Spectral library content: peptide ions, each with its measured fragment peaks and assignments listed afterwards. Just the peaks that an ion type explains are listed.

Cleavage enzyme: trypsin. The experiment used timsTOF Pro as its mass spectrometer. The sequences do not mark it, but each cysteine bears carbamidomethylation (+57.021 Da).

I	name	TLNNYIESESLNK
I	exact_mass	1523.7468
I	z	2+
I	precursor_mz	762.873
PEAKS
392.155	10.9 (internal NNY),
426.189	8.8 (b4-NH3),
443.219	14.2 (b4),
461.268	12.2 (y4),
520.238	4.9 (internal NYIE),
588.274	10.8 (b5-H2O),
589.257	21.0 (b5-NH3),
606.286	21.1 (b5),
659.324	4.9 (y6-H2O),
677.341	28.2 (y6),
702.338	5.9 (b6-NH3),
788.382	7.2 (y7-H2O),
806.381	69.8 (y7),
901.465	7.6 (y8-H2O),
919.469	100.0 (y8),
935.441	5.9 (b8),
1082.528	47.1 (y9),
1133.510	3.9 (b10-H2O),
1196.571	32.8 (y10),
1293.600	5.6 (y11-NH3),
1310.624	42.3 (y11),
1524.743	88.7 (prec)
Estimated confidence: near certain

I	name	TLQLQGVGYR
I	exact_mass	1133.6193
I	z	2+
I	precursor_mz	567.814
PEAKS
331.671	5.4 (y6-NH3^2+),
343.193	4.9 (b3),
378.176	8.2 (y3-NH3),
395.204	12.3 (y3),
456.280	3.0 (b4),
551.292	33.7 (y5),
662.322	3.7 (y6-NH3),
679.348	70.8 (y6),
792.434	100.0 (y7),
903.468	11.5 (y8-NH3),
920.485	94.2 (y8)
Estimated confidence: near certain